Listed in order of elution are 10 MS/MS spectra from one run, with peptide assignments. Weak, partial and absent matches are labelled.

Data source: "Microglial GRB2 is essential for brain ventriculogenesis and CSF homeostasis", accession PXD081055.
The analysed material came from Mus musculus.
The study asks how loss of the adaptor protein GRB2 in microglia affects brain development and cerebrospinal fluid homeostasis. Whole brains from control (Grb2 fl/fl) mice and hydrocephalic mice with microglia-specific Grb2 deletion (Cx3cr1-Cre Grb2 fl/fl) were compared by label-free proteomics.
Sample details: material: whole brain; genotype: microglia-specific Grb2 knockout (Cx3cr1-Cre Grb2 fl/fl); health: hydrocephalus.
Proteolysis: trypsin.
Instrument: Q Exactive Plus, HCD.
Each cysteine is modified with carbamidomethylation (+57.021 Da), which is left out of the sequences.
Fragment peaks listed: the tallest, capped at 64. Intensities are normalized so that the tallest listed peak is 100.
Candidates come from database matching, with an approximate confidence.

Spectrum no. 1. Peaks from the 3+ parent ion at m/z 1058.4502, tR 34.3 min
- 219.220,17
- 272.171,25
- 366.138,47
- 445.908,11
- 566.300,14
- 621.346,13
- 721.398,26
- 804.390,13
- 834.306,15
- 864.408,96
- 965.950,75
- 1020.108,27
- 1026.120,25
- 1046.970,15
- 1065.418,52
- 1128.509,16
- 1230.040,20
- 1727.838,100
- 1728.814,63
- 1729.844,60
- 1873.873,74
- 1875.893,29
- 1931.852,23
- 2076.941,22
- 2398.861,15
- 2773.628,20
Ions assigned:
272.17 y2+ +PR
864.41 b7+
1128.51 b9+ +YT
Candidates:
#1 YVHNHNVYTNN[Deamidated]ENCSSPSWQAMHEPR picked at isotope +1 (0.20)
#2 YVHNHNVYTNNEN[Deamidated]CSSPSWQAMHEPR picked at isotope +1 (0.15)
#3 YVHNHNVYTN[Deamidated]NENCSSPSWQAMHEPR picked at isotope +1 (0.15)

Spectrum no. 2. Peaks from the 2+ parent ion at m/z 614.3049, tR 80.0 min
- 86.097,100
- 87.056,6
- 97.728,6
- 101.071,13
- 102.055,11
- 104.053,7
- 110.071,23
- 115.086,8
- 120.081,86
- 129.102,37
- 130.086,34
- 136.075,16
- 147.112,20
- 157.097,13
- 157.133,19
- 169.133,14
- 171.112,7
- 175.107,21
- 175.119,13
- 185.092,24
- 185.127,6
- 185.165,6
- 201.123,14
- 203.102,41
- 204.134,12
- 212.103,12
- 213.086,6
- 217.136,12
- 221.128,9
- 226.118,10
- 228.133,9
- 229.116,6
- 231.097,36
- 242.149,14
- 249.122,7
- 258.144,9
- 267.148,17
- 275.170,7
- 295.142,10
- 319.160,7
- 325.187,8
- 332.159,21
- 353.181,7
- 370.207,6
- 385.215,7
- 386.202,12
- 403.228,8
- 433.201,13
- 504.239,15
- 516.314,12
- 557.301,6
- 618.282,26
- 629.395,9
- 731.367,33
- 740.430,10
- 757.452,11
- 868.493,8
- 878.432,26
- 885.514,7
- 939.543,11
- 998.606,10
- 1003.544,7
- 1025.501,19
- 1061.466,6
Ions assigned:
147.11 y1+ +K
204.13 y2+ +G
319.16 y3+ +D
433.20 y4+ +N
504.24 y5+ +A
618.28 y6+ +N
731.37 y7+ +L
878.43 y8+ +F
1025.50 y9+ +F
203.10 b2+ +TT
129.10 y1-H2O+
130.09 y1-NH3+
185.09 b2-H2O+
332.16 b3-H2O+
175.11 a2+
221.13 int(TF-CO)
228.13 int(LN)
249.12 int(TF)
267.15 int(FF-CO)
295.14 int(FF)
86.10 immonium L/I
87.06 immonium N
120.08 immonium F
Candidates:
#1 TTFFLNANDGK (0.99)
Formula: C55H82N14O18 | Explained intensity: 58% | From protein: Neurobeachin (Nbea, Q9EPN1) | Protein's organism: Mus musculus

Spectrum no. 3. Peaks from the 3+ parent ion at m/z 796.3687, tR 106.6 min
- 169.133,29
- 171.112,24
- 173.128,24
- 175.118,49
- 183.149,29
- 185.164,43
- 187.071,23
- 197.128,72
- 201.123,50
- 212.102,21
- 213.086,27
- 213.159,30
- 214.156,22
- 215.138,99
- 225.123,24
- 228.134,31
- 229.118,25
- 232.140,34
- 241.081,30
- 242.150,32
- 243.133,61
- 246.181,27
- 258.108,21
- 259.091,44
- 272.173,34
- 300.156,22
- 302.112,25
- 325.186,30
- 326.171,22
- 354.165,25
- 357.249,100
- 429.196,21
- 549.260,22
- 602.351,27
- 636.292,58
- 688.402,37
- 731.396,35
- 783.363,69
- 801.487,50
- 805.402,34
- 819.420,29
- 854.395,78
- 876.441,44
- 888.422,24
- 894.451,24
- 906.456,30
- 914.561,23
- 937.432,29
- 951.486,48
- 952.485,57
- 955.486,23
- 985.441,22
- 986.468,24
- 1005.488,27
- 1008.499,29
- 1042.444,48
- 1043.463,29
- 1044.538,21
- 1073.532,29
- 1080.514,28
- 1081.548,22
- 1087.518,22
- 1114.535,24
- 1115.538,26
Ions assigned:
175.12 y1+ +R
232.14 y2+ +G
549.26 y5+ +TSE
636.29 y6+ +S
783.36 y7+ +F
854.40 y8+ +A
985.44 y9+ +M
1042.44 y10+ +G
243.13 b2+ +Q[Deamidated]L
1087.52 b9+
225.12 b2-H2O+
955.49 b8-NH3+
215.14 a2+
325.19 int(PVQ)
326.17 int(EPV)
Candidates:
#1 Q[Deamidated]LIEPVQYDEQGMAFSTSEGR picked at isotope +1 (0.45)
#2 QLIEPVQ[Deamidated]YDEQGMAFSTSEGR picked at isotope +1 (0.35)
#3 QLIEPVQYDEQ[Deamidated]GMAFSTSEGR picked at isotope +1 (0.05)
From protein: Small ribosomal subunit protein uS9m (Mrps9, Q9D7N3) | Protein's organism: Mus musculus

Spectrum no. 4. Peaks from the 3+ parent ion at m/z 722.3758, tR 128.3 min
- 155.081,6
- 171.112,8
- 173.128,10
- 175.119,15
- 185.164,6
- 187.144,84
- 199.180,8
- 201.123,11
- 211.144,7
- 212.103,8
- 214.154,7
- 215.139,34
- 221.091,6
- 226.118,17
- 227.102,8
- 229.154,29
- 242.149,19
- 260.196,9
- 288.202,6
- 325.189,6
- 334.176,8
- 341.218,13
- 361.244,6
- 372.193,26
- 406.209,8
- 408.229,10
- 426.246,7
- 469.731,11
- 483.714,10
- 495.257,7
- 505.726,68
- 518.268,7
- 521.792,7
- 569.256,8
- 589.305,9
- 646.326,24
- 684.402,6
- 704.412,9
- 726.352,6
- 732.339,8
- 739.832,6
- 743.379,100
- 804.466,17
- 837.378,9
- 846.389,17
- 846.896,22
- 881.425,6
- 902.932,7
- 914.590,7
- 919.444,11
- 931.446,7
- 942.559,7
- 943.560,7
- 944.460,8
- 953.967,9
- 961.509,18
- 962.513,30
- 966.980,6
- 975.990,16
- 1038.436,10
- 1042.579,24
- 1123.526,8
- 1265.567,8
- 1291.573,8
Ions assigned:
260.20 y2+ +LK
361.24 y3+ +T
1042.58 y9+
521.79 y9++
919.44 y16++
975.99 y17++ +L
215.14 b2+ +TI
1123.53 b10+
229.15 y4-NH3++
966.98 y17-H2O++
187.14 a2+
569.26 int(PENVE)
Candidates:
#1 TILSNQTVDIPENVEITLK and a potassium ion in place of a proton (+37.956 Da), position not fixed by the fragments (0.40)

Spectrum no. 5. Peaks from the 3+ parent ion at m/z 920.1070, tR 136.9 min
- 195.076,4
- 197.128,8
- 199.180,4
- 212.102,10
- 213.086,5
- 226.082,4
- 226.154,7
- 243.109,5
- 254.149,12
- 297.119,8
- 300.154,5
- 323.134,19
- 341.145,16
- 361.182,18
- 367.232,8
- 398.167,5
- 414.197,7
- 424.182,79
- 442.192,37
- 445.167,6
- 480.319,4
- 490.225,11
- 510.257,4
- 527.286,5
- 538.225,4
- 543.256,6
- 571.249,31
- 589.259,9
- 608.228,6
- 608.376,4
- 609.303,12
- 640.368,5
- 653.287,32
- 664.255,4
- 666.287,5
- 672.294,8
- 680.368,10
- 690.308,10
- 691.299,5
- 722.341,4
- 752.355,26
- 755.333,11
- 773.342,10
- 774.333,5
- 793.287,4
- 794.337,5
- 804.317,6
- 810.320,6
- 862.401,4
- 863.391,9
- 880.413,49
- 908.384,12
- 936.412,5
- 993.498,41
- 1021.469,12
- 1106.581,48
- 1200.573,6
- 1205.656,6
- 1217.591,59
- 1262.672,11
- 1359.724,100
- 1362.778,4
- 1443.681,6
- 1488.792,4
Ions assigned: none
Candidates: unknown

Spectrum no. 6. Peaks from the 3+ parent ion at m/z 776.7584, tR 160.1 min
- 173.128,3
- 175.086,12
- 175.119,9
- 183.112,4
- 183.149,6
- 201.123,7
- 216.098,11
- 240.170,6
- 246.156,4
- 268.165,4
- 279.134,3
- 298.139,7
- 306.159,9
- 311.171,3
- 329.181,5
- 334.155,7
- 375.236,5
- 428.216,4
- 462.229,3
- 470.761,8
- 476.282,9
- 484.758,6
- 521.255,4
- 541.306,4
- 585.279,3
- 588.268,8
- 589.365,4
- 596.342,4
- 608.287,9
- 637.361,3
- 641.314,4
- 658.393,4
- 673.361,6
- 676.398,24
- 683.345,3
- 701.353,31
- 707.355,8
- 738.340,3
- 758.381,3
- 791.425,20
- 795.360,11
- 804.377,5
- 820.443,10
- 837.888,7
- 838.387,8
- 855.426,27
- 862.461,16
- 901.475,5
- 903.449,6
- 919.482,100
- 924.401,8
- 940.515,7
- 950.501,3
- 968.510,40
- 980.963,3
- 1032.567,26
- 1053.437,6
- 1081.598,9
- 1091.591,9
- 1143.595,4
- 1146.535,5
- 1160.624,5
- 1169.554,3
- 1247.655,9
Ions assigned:
175.12 y1+ +R
375.24 y3+ +SL
476.28 y4+ +T
589.37 y5+ +L
676.40 y6+ +S
791.43 y7+ +D
862.46 y8+ +A
919.48 y9+ +G
1032.57 y10+ +L
1160.62 y11+ +Q
1247.66 y12+ +S
588.27 b5+
701.35 b6+ +L
855.43 b8+ +PG
968.51 b9+ +I
1081.60 b10+ +L
658.39 y6-H2O+
901.48 y9-H2O+
1143.60 y11-NH3+
683.35 b6-H2O+
950.50 b9-H2O+
183.15 a2+
673.36 a6+
940.52 a9+
173.13 int(LS-CO)
183.11 int(LS-H2O)
201.12 int(LS)
216.10 int(SQ)
268.17 int(LPG)
311.17 int(LSQ-H2O)
329.18 int(LSQ)
596.34 int(PGILSQ)
Candidates:
#1 PITEM[Oxidation]LPGILSQLGADSLTSLR (0.90)
Formula: C101H174N26O34S | Explained intensity: 69%

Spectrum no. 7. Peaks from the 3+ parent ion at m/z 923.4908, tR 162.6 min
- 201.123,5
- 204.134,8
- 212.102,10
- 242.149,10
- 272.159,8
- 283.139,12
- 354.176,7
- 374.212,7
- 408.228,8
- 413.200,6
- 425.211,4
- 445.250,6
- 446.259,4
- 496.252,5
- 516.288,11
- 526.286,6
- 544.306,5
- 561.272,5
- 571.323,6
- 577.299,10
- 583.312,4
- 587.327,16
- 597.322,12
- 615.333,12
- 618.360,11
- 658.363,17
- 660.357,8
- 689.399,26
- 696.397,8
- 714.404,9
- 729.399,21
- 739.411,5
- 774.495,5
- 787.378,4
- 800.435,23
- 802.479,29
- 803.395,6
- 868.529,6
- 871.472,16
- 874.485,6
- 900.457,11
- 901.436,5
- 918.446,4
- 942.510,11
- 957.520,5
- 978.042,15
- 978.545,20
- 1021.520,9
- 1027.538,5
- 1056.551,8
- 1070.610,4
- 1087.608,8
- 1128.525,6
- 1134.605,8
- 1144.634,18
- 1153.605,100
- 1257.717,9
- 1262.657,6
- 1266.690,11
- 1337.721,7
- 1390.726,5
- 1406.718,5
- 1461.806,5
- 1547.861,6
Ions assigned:
204.13 y2+ +GK
446.26 y4+ +EL
660.36 y6+ +VD
874.49 y8+ +TI
1153.61 b11+
577.30 b11++
1266.69 b12+ +L
615.33 y11-NH3++
496.25 b5-NH3+
445.25 int(MTIV)
Candidates:
#1 RPGTTTPAR[Deamidated]VDLQQQIMTIVDELGK (0.15)
#2 R[Deamidated]PGTTTPARVDLQQQIMTIVDELGK (0.10)
These differ only in where the modification sits.

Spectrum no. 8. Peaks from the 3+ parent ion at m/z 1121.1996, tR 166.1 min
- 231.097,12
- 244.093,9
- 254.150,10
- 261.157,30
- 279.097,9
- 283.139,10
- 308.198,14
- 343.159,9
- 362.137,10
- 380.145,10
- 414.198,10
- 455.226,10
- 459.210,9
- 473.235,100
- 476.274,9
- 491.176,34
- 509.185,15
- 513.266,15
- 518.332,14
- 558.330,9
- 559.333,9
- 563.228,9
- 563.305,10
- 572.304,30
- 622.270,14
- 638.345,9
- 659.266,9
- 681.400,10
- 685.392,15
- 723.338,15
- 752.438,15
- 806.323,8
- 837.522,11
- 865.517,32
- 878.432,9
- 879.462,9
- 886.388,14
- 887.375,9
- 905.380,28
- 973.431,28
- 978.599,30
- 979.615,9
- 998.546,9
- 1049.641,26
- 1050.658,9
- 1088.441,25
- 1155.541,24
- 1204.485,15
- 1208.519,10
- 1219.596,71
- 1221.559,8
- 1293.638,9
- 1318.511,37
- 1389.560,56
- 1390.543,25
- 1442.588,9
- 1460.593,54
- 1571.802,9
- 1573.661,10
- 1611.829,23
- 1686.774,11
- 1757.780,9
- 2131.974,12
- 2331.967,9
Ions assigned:
476.27 y4+
563.31 y5+ +S
723.34 y6+ +C
886.39 y7+ +Y
973.43 y8+ +S
1088.44 y9+ +D
1318.51 y11+ +DD
1389.56 y12+ +A
1460.59 y13+ +A
1573.66 y14+ +L
1686.77 y15+ +L
1757.78 y16+ +A
1219.60 y22++
279.10 b2+ +DY
380.15 b3+ +T
509.19 b4+ +E
622.27 b5+ +I
1442.59 y13-H2O+
362.14 b3-H2O+
491.18 b4-H2O+
806.32 b7-H2O+
905.38 b8-H2O+
231.10 int(TE)
308.20 int(PPL)
459.21 int(TEID)
518.33 int(PPLPL)
558.33 int(PLYAL)
681.40 int(PPLPLY)
559.33 int(PLYAL) 13C
Candidates:
#1 DYTEIDSVPPLPLYALLAADDDSYCSSLEK picked at isotope +1 (0.99)
Formula: C149H226N32O54S | Explained intensity: 49% | From protein: DmX-like protein 1 (Dmxl1, Q6PNC0) | Protein's organism: Mus musculus

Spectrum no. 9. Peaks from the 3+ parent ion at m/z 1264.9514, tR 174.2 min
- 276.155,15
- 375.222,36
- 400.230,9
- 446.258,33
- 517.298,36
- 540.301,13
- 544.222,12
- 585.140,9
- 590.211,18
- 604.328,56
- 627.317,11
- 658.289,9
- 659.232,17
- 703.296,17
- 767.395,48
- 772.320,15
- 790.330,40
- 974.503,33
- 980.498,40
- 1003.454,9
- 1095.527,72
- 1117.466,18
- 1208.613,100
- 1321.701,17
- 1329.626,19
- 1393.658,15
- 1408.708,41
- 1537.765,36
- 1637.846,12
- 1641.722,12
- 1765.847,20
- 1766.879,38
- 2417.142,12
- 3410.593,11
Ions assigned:
276.16 y2+ +EK
375.22 y3+ +V
446.26 y4+ +A
517.30 y5+ +A
604.33 y6+ +S
767.40 y7+ +Y
980.50 y9+ +NV
1095.53 y10+ +D
1208.61 y11+ +L
1321.70 y12+ +L
1408.71 y13+ +S
1537.77 y14+ +E
590.21 b5+
703.30 b6+ +L
790.33 b7+ +S
1117.47 b10+ +PET
1329.63 b12+ +LV
772.32 b7-H2O+
540.30 int(PETLV)
Candidates:
#1 LDDMDLSPETLVGGENGALVEVESLLDNVYSAAVEK picked at isotope +1 (0.55)
#2 LDDMDLSPETLVGGEN[Deamidated]GALVEVESLLDNVYSAAVEK (0.35)
The extra dalton could be deamidation or an isotope peak.
From protein: Neurobeachin (Nbea, Q9EPN1) | Protein's organism: Mus musculus

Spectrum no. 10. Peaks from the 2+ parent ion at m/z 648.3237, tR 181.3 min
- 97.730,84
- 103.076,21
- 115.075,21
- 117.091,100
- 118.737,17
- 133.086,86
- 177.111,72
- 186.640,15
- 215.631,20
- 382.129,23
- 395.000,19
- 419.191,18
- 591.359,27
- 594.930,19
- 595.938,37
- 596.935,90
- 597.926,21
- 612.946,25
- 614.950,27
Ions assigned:
419.19 y3+ +DER
Candidates:
#1 EVAGTRVYDER picked at isotope +1 (0.25)